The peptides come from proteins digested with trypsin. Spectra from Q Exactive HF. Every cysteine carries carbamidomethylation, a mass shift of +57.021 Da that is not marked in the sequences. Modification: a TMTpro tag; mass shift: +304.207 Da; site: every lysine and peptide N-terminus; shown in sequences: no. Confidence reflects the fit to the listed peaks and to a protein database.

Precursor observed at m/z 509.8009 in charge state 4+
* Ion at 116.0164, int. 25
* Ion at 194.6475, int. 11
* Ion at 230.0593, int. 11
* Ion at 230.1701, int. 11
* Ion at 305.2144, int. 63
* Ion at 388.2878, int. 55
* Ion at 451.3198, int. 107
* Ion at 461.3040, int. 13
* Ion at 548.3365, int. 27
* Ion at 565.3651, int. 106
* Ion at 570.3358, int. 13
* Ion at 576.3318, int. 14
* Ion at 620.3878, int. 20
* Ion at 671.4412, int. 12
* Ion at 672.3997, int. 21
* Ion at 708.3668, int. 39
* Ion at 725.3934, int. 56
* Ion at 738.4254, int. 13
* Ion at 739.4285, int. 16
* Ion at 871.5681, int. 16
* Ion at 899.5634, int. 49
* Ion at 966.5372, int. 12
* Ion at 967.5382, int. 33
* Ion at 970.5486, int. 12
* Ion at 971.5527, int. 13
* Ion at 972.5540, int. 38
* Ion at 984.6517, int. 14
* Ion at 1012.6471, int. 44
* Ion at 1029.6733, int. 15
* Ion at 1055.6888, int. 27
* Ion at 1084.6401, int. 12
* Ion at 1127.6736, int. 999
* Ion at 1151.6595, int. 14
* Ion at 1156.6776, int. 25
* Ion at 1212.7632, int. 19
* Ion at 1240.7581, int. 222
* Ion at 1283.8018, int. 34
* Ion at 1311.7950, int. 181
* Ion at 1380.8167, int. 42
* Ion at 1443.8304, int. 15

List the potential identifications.
DRLPLLDIACNK
Confidence: secure
Other possibilities: nothing close

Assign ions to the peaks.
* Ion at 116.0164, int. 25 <unknown>
* Ion at 194.6475, int. 11 <unknown>
* Ion at 230.0593, int. 11 <unknown>
* Ion at 230.1701, int. 11 <unknown>
* Ion at 305.2144, int. 63 <whole tag>
* Ion at 388.2878, int. 55 <unknown>
* Ion at 451.3198, int. 107 <y1+>
* Ion at 461.3040, int. 13 <unknown>
* Ion at 548.3365, int. 27 <y2-NH3+>
* Ion at 565.3651, int. 106 <y2+>
* Ion at 570.3358, int. 13 <unknown>
* Ion at 576.3318, int. 14 <unknown>
* Ion at 620.3878, int. 20 <unknown>
* Ion at 671.4412, int. 12 <unknown>
* Ion at 672.3997, int. 21 <b3-NH3+>
* Ion at 708.3668, int. 39 <y3-NH3+>
* Ion at 725.3934, int. 56 <y3+>
* Ion at 738.4254, int. 13 <unknown>
* Ion at 739.4285, int. 16 <unknown>
* Ion at 871.5681, int. 16 <a5+>
* Ion at 899.5634, int. 49 <b5+>
* Ion at 966.5372, int. 12 <unknown>
* Ion at 967.5382, int. 33 <unknown>
* Ion at 970.5486, int. 12 <unknown>
* Ion at 971.5527, int. 13 <unknown>
* Ion at 972.5540, int. 38 <unknown>
* Ion at 984.6517, int. 14 <a6+>
* Ion at 1012.6471, int. 44 <b6+>
* Ion at 1029.6733, int. 15 <unknown>
* Ion at 1055.6888, int. 27 <unknown>
* Ion at 1084.6401, int. 12 <unknown>
* Ion at 1127.6736, int. 999 <b7+>
* Ion at 1151.6595, int. 14 <unknown>
* Ion at 1156.6776, int. 25 <unknown>
* Ion at 1212.7632, int. 19 <a8+>
* Ion at 1240.7581, int. 222 <b8+>
* Ion at 1283.8018, int. 34 <a9+>
* Ion at 1311.7950, int. 181 <b9+>
* Ion at 1380.8167, int. 42 <unknown>
* Ion at 1443.8304, int. 15 <y10-NH3+>

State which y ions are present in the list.
y1, y2 and y3.

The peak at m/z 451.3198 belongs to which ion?
The m/z 451.3198 peak is y1+, meaning the last residue (K), charge 1+.

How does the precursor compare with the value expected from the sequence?
The calculated value is m/z 509.8009, and the resulting error is 0.0 ppm.

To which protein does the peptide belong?
Phytanoyl-CoA hydroxylase-interacting protein (Phyhip, Q568Z9), residues 252 to 263.